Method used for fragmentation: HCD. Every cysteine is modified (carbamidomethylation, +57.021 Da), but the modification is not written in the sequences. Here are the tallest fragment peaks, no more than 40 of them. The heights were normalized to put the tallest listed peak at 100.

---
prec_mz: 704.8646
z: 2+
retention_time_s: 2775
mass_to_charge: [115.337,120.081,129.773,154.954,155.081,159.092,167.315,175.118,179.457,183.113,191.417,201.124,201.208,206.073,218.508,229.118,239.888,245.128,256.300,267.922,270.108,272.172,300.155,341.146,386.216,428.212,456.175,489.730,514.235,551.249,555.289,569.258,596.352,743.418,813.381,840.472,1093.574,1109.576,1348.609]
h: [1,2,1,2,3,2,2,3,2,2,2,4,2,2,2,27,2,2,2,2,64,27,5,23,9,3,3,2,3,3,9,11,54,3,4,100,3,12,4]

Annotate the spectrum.
- 175.12: y1
- 272.17: y2
- 386.22: y3
- 596.35: y5
- 743.42: y6
- 840.47: y7
- 1109.58: y10
- 555.29: y10++
- 229.12: b2
- 300.16: b3
- 569.26: b6
- 813.38: b8
- 551.25: b6-H2O
- 201.12: a2
- 155.08: int PG
- 245.13: int PF
- 270.11: int PGD
- 341.15: int DAPG
- 120.08: F immonium

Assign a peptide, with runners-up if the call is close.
{"IDAPGDPFPLNPR": "99%"}